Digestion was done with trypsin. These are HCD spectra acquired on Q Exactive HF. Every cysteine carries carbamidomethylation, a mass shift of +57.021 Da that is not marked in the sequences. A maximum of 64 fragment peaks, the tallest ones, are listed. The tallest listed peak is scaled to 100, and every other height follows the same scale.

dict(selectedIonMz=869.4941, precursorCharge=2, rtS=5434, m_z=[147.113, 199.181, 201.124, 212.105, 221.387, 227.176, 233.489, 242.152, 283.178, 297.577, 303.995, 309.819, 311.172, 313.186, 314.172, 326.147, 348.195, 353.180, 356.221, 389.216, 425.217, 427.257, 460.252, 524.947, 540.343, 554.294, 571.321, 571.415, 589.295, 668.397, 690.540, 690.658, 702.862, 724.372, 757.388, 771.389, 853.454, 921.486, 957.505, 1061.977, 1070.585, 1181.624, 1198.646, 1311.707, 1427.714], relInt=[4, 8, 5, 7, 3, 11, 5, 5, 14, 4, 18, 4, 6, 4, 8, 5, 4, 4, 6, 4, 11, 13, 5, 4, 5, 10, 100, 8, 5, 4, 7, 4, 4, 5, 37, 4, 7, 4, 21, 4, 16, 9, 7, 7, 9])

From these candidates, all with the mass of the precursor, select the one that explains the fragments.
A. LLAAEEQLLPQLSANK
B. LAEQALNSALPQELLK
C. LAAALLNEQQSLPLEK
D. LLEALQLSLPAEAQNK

D; LLEALQLSLPAEAQNK. Ion matches (b and y): 2 for A, 2 for B, 1 for C and 13 for D.

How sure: high
Assignments:
147.113	y1+
199.181	a2+
227.176	b2+
313.186	int ALQ
314.172	int LEA
356.221	b3+
389.216	y3+
427.257	b4+
460.252	y4+
540.343	b5+
589.295	y5+
668.397	b6+
757.388	y7+
853.454	y8-NH3+
957.505	y9+
1070.585	y10+
1181.624	y11-NH3+
1198.646	y11+